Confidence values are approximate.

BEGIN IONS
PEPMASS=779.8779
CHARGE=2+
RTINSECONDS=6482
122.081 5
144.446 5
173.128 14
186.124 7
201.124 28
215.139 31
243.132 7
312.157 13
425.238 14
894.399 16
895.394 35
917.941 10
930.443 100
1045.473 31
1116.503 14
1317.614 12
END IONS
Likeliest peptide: EISLADPEC[Carbamidomethyl]NVGVR
Probability: 90%
Mods: carbamidomethylation on C9; Elemental formula: C64H107N19O24S; Error: -2.9 ppm; Residues whose order the peaks leave open: E1-I2, S3-L4, P7-R14
Labelled peaks:
930.443: y8
1045.473: y9
1116.503: y10
243.132: b2
312.157: b3-H2O
425.238: b4-H2O
215.139: a2
173.128: int IS-CO
201.124: int IS

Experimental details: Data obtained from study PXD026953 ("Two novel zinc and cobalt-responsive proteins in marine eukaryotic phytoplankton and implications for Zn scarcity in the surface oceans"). Recorded for this sample: organism: Thalassiosira pseudonana; strain: CCMP1335; material: whole cells; treatment: zinc added (no cobalt); time: log phase; medium: EDTA-buffered trace metal seawater medium. Peptides were generated by digestion with trypsin. Recorded on Q Exactive.